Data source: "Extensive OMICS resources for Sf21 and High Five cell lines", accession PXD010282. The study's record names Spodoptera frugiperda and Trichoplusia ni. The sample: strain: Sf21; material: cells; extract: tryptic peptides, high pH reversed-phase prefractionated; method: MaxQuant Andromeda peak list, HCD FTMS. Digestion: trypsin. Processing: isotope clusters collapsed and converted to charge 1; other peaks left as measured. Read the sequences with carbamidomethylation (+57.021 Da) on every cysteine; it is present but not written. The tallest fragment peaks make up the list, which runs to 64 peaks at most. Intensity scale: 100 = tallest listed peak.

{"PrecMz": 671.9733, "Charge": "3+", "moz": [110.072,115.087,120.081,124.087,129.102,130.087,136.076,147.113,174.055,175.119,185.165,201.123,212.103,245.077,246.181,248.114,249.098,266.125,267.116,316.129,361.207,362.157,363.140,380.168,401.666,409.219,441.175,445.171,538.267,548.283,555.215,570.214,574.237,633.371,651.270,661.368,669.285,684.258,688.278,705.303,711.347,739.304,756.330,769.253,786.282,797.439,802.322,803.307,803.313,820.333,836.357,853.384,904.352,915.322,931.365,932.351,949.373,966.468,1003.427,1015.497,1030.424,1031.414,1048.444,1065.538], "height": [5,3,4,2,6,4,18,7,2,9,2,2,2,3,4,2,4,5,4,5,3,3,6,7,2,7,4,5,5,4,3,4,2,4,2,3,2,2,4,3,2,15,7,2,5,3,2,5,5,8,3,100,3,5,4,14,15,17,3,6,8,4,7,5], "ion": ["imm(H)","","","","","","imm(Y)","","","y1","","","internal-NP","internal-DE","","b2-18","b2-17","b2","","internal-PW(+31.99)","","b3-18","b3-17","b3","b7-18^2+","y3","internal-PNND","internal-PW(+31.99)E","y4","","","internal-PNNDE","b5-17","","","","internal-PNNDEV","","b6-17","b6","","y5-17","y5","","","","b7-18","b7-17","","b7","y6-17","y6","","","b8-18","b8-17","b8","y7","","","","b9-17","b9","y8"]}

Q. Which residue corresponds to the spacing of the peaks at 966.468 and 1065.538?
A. Taking the difference yields 99.070, in agreement with valine (V), residue mass 99.068.

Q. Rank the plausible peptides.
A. QHNPNNDEVIPW(+31.99)EAYR
Estimated confidence: 0.90

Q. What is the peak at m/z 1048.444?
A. Assignment for m/z 1048.444: b9, i.e. the first 9 residues (QHNPNNDEV), charge 1+.

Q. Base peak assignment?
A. The ion observed at m/z 853.384 is y6. It represents the last 6 residues (PWEAYR), charge 1+.